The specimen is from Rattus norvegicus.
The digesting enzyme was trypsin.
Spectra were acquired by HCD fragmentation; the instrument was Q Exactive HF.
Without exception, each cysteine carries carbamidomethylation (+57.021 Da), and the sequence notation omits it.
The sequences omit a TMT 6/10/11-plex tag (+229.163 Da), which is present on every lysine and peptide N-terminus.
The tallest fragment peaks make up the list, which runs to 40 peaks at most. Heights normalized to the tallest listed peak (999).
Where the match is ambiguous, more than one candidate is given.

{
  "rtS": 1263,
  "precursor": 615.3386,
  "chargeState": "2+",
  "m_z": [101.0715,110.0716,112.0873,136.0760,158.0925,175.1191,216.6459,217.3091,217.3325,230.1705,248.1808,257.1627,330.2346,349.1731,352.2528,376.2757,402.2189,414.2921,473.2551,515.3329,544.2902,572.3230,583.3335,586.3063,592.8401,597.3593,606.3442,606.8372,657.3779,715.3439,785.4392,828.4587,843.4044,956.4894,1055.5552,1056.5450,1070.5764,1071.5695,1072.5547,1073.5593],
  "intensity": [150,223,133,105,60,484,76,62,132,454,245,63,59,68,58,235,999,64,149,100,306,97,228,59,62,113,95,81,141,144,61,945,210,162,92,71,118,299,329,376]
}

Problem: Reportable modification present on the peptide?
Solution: No modification to report.

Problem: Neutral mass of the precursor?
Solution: The calculation (m/z − 1.00728) × 2 returns 1228.663 Da.

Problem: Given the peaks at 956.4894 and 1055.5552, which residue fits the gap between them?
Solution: Between the peaks lies a gap of 99.0658, matching valine (V), for which the residue mass is 99.0684.

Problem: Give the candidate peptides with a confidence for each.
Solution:
1. GDPSEQLVR 99%

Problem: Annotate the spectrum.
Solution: 402.2189 is b2 | 828.4587 is y7 | 175.1191 is y1 | 230.1705 is cleaved tag | 843.4044 is b6 | 956.4894 is b7 | 101.0715 is Imm-Q | 715.3439 is b5 | 112.0873 is Imm-R-NH3 | 515.3329 is y4 | 1055.5552 is b8 | 257.1627 is y2-NH3 | 158.0925 is y1-NH3 | 586.3063 is b4

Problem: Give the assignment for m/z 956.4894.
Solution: Ion: b7. m/z: 956.4894. Corresponds to the first 7 residues (GDPSEQL), charge 1+.

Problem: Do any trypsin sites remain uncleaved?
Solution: No missed cleavages.